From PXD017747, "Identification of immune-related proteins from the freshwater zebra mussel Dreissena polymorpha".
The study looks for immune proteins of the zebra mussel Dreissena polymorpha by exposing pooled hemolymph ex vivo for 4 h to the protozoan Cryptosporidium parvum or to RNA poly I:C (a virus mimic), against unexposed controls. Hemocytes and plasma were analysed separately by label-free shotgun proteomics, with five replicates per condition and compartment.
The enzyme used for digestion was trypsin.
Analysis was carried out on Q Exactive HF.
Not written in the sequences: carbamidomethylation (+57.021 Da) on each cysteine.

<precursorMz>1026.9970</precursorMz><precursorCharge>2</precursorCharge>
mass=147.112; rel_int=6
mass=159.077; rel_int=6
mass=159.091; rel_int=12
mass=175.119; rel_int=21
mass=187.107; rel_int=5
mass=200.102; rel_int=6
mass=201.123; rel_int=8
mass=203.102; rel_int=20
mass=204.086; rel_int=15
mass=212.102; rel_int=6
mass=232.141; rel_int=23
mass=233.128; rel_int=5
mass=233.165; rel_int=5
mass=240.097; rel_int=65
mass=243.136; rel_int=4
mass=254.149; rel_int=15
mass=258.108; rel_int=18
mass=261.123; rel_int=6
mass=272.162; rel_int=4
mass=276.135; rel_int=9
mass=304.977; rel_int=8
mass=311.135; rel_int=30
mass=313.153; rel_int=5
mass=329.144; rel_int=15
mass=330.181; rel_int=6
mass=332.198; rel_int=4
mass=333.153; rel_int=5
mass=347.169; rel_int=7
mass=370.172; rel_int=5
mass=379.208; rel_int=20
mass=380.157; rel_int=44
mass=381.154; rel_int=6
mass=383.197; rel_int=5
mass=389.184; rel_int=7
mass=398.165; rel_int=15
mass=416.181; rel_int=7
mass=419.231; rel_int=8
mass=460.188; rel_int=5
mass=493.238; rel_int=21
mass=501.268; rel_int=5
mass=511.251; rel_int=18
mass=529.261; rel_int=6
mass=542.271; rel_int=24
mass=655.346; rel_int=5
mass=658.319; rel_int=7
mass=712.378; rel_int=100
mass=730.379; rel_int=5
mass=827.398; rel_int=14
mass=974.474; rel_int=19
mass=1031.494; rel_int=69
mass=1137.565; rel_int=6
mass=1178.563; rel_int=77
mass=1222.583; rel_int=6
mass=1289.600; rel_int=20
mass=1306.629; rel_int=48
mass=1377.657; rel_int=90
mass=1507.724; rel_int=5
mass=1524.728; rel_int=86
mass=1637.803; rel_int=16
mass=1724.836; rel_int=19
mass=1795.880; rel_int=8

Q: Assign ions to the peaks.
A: y1 +R 175.119, y2 +G 232.141, y3 +F 379.208, y4 +Y 542.271, y6 +GL 712.378, y7 +D 827.398, y8 +F 974.474, y9 +G 1031.494, y10 +F 1178.563, y11 +Q 1306.629, y12 +A 1377.657, y13 +F 1524.728, y14 +L 1637.803, y15 +S 1724.836, y16 +A 1795.880, b2 +EQ 258.108, b3 +A 329.144, b4 +S 416.181, b5 +L 529.261, y11-NH3 1289.600, b2-H2O 240.097, b3-H2O 311.135, b4-H2O 398.165, b5-H2O 511.251, b6-H2O 658.319, a5 501.268, int. AS 159.077, int. QA 200.102, int. SL 201.123, int. ASL-H2O 254.149, int. ASL 272.162, int. QF 276.135, int. LFA 332.198, int. QFG 333.153, int. FAQ 347.169, int. ASLF 419.231

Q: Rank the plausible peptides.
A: EQASLFAQFGFDGLYFGR, probability 0.99